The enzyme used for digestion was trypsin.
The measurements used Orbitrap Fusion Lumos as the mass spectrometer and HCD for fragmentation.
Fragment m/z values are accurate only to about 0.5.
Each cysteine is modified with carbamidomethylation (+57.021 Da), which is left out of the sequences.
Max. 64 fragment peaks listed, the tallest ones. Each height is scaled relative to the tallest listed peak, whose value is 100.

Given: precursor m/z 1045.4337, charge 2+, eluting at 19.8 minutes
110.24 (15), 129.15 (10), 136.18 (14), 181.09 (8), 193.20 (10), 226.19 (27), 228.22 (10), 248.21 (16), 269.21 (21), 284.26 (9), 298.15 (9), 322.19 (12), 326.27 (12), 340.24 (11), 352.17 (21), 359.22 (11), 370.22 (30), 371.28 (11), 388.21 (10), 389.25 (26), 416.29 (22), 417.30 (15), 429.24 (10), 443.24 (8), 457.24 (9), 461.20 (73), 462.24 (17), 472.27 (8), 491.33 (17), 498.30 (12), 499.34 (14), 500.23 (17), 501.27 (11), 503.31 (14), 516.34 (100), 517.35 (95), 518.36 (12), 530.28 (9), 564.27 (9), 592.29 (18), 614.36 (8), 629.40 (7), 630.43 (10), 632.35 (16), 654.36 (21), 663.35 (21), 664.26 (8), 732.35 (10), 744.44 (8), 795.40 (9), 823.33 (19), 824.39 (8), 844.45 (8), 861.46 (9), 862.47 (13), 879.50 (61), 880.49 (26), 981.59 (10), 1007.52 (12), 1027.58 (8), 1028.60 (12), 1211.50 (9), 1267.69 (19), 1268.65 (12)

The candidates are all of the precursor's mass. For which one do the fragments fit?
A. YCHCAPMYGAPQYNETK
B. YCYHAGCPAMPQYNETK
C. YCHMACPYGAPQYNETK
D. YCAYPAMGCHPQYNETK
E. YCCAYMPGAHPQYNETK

(C)
b and y ions that find a matching peak: 7 for A, 5 for B, 11 for C, 5 for D and 5 for E.

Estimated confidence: 99%
Fragment matches:
248.21	y2
491.33	y4
654.36	y5
879.50	y7
1007.52	y9
1267.69	y11
461.20	b3
592.29	b4
663.35	b5
823.33	b6
1211.50	b10
129.15	y1-18
359.22	y3-18
861.46	y7-18
862.47	y7-17
443.24	b3-18
564.27	a4
795.40	a6
110.24	H immonium
462.24	b3+i
664.26	b5+i
824.39	b6+i
880.49	y7+i
1268.65	y11+i